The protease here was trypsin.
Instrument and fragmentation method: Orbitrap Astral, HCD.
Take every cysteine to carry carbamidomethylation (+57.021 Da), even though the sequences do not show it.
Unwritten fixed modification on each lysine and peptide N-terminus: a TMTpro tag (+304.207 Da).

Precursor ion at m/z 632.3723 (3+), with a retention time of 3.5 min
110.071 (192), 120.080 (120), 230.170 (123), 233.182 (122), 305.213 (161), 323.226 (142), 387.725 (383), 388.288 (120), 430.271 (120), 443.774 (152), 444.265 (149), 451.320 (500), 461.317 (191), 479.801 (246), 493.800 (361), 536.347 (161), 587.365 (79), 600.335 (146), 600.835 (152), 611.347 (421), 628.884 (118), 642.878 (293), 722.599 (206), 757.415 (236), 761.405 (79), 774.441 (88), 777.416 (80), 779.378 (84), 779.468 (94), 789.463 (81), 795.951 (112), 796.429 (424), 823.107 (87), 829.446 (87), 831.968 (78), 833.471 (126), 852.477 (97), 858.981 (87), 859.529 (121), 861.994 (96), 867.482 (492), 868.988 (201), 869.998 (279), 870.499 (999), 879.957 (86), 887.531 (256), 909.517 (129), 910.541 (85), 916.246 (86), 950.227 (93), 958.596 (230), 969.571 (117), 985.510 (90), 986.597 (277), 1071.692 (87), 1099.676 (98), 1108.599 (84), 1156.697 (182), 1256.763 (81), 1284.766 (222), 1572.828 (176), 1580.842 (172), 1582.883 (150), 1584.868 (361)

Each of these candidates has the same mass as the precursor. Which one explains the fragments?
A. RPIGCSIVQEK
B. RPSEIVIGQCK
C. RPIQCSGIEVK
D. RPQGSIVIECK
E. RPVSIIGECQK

(B)

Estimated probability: 99%
Peaks accounted for: y1 451.320, y2 611.347, y4 796.429, y5 909.517, b1 461.317, b4 774.441, b4 2+ 387.725, b5 887.531, b5 2+ 444.265, b6 986.597, b6 2+ 493.800, b7 1099.676, b8 1156.697, b9 1284.766, b9 2+ 642.878, b4-NH3 757.415, b5-NH3 870.499, b6-NH3 969.571, a5 859.529, a6 958.596, a9 1256.763, tag ion 305.213